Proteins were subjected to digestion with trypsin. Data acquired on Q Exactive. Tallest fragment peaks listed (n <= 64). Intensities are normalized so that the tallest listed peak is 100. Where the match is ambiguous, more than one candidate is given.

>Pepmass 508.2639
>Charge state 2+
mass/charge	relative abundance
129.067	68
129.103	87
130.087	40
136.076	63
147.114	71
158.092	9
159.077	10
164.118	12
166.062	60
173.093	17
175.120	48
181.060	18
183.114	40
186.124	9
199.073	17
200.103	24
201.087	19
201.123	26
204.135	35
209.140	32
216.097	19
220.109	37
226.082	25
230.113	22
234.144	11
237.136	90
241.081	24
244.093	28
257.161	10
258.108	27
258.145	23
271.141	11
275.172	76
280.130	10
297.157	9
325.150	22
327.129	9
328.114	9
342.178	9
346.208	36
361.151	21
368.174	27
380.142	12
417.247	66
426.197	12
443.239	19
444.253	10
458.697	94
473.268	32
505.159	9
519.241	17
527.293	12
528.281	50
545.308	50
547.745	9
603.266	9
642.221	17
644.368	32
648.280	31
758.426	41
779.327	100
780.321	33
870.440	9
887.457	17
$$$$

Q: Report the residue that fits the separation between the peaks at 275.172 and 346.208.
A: The spacing of 71.036 matches alanine (A), whose residue mass is 71.037.

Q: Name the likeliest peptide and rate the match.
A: {"GAENVQAAQK": 0.99}

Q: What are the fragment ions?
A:
129.103,y1-H2O
275.172,y2
147.114,y1
129.067,b2
417.247,y4
545.308,y5
528.281,y5-NH3
758.426,y7
130.087,y1-NH3
346.208,y3
644.368,y6
258.108,b3
258.145,y2-NH3
230.113,a3
887.457,y8
271.141,int QAA
257.161,y2-H2O
870.440,y8-NH3
342.178,int NVQ

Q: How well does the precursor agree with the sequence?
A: From the calculated m/z, 508.2620, an error of +3.8 ppm follows.

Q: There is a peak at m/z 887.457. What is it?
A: m/z 887.457, ion y8, the last 8 residues (ENVQAAQK), charge 1+.

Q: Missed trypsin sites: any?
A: There are none.

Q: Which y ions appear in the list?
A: y1, y2, y3, y4, y5, y6, y7 and y8.